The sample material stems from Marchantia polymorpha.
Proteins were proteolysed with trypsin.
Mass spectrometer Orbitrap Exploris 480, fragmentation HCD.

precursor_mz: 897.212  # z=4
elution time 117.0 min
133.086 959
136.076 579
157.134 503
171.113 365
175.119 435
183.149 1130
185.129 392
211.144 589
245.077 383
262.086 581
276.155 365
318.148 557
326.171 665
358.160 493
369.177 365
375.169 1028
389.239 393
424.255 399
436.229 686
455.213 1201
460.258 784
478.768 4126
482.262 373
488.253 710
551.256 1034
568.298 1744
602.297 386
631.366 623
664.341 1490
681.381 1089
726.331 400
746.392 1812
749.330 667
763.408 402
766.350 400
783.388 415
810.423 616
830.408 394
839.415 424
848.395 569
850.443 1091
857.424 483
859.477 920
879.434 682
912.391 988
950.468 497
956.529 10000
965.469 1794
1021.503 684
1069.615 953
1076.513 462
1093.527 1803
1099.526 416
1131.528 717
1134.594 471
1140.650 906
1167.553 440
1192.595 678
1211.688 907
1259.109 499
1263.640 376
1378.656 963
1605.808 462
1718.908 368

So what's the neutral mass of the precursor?
Neutral mass: 3584.819 Da; formula: (m/z − 1.00728) × 4.

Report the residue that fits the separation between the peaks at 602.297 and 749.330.
Difference 147.033, in line with methionine (M) with oxidation (residue mass 147.035).

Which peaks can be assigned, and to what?
276.16: y2 +EK; 389.24: y3 +I; 631.37: y5 +EL; 746.39: y6 +D; 859.48: y7 +I; 956.53: y8 +P; 478.77: y8++; 1069.62: y9 +L; 1140.65: y10 +A; 1211.69: y11 +A; 171.11: b2 +LG; 318.15: b3 +M(ox); 375.17: b4 +G; 488.25: b5 +I; 602.30: b6 +N; 749.33: b7 +M(ox); 912.39: b8 +Y; 1131.53: b21++; 1259.11: b24++ +IAA; 424.26: b5-CH4SO; 848.40: b8-CH4SO; 965.47: b18-NH3++; 460.26: a5; 157.13: int(AI-CO); 183.15: int(LP-CO); 185.13: int(AI); 211.14: int(LP); 245.08: int(DE); 262.09: int(NM(ox)); 326.17: int(PID); 358.16: int(IDE); 436.23: int(LGQH); 455.21: int(PIDE); 568.30: int(PIDEL); 681.38: int(PIDELI); 136.08: immonium Y

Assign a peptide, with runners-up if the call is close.
LGM(ox)GINM(ox)YPSSSLLGQHKDEAIAALPIDELIEK
Confidence: very high, 99%